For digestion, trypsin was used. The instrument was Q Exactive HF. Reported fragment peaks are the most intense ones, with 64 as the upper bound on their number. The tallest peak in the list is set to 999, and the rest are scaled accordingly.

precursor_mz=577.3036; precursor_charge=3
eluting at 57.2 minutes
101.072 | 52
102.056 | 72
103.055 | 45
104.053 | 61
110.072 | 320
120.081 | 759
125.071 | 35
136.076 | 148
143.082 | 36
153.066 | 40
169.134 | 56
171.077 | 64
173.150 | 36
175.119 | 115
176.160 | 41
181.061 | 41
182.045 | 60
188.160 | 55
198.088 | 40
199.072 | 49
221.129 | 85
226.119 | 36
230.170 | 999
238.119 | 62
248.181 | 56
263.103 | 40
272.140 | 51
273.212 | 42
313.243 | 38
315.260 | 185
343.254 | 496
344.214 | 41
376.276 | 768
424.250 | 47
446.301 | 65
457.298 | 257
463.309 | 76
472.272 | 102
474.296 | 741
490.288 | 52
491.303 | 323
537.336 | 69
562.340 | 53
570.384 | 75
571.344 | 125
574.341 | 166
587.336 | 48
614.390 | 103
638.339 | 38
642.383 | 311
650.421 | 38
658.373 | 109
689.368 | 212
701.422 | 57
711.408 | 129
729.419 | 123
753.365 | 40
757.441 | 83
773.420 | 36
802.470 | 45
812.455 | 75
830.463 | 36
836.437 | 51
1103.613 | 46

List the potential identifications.
(tmt)-IMPASTFDM(ox)DK(tmt)
Match confidence: 0.99

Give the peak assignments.
230.170 [intact tag] | 376.276 [y(1)+] | 120.081 [immonium F] | 474.296 [b(2)+] | 343.254 [b(1)+] | 491.303 [y(2)+] | 642.383 [b(4)+] | 689.368 [y(4)-CH4SO+] | 315.260 [a(1)+] | 574.341 [y(3)-CH4SO+] | 711.408 [b(5)-H2O+] | 571.344 [b(3)+] | 729.419 [b(5)+] | 614.390 [a(4)+] | 812.455 [b(6)-H2O+] | 446.301 [a(2)+] | 104.053 [immonium M] | 701.422 [a(5)+] | 836.437 [y(5)-CH4SO+] | 802.470 [a(6)+] | 753.365 [y(4)+] | 263.103 [FD internal] | 638.339 [y(3)+] | 830.463 [b(6)+]